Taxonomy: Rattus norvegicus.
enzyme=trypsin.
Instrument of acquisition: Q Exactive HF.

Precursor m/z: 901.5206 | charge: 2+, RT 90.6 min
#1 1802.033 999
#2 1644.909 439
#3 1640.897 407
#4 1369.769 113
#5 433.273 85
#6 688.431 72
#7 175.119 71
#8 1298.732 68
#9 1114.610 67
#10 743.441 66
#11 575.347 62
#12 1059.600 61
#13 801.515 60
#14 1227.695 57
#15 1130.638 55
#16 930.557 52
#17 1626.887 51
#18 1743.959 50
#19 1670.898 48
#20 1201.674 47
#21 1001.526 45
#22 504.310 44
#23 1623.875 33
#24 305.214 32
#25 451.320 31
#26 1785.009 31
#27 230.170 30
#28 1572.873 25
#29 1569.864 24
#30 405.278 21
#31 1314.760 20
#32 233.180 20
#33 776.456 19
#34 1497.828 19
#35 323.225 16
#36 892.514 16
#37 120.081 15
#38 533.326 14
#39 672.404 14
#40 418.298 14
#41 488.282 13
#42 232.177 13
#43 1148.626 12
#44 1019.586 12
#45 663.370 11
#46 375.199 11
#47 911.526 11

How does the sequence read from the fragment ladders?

The precursor, m/z 901.5206 with charge state 2+, has neutral mass 1801.027 Da.

y ladder as read from the C-terminus, with water plus a proton (19.018) as the base:
y1 175.119: +156.101 = R
y3 375.199: +200.080 = a gap that fits A + E (order open)
y4 488.282: +113.083 = L/I
y6 672.404: +184.122 = a gap that fits A + L/I (order open)
y7 743.441: +71.037 = A
y9 1001.526: +258.085 = maybe E + E
y10 1114.610: +113.084 = L/I
y11 1227.695: +113.085 = L/I
y12 1298.732: +71.037 = A
y13 1369.769: +71.037 = A
Intact peptide (MH+) less the final y ion: 432.26 = Q with the terminal +304.21

b ladder (N-terminus first), start = proton (1.007):
b1 433.273: +432.266 = Q with the terminal +304.21
b2 504.310: +71.037 = A
b3 575.347: +71.037 = A
b4 688.431: +113.084 = L/I
b5 801.515: +113.084 = L/I
b6 930.557: +129.042 = E
b7 1059.600: +129.043 = E
b8 1130.638: +71.038 = A
b9 1201.674: +71.036 = A
b10 1314.760: +113.086 = L/I

These singly charged ions give only part of the sequence: [TMTpro]-QAALLEEAALL[200.080 Da]R. Mass does not tell L from I, so L stands for either.

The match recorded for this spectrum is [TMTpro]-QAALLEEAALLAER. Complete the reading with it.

200.080 = AE (calculated 200.080)
Whole peptide: calculated 1801.027 Da, measured 1801.027.

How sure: 0.99
Ions assigned: 175.119 y1; 305.214 tag ion; 375.199 y3; 405.278 a1; 433.273 b1; 488.282 y4; 504.310 b2; 575.347 b3; 672.404 y6; 688.431 b4; 743.441 y7; 801.515 b5; 892.514 p-18^2+; 930.557 b6; 1001.526 y9; 1059.600 b7; 1114.610 y10; 1130.638 b8; 1201.674 b9; 1227.695 y11; 1298.732 y12; 1314.760 b10; 1369.769 y13; 1802.033 p